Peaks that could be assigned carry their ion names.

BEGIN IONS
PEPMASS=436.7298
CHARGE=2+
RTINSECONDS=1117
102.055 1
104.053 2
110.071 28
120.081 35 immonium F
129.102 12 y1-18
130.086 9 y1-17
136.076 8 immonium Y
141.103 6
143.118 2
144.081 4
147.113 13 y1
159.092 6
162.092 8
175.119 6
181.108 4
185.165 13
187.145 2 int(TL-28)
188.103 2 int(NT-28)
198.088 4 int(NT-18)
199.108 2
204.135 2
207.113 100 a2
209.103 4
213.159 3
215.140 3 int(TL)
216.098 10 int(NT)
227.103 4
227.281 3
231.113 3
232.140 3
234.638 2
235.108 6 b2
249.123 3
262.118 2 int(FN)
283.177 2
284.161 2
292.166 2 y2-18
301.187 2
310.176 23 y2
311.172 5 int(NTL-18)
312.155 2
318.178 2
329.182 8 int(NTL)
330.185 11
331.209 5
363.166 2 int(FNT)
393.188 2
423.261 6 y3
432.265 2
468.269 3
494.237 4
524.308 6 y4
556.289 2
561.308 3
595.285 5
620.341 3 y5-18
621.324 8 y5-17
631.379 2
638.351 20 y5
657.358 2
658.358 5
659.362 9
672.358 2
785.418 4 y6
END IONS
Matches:
1. SFNTLYK: very strong, 99%
Mods: none; Elemental formula: C41H61N9O12; Theoretical neutral mass: 871.4440 Da; Mass error: +1.2 ppm; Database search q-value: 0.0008; Precursor neutral mass: 871.445 Da; Cleavage: one end was not made by the enzyme; Residues whose order the peaks leave open: none

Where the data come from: The digest was prepared with trypsin. Precursor fragmentation: HCD.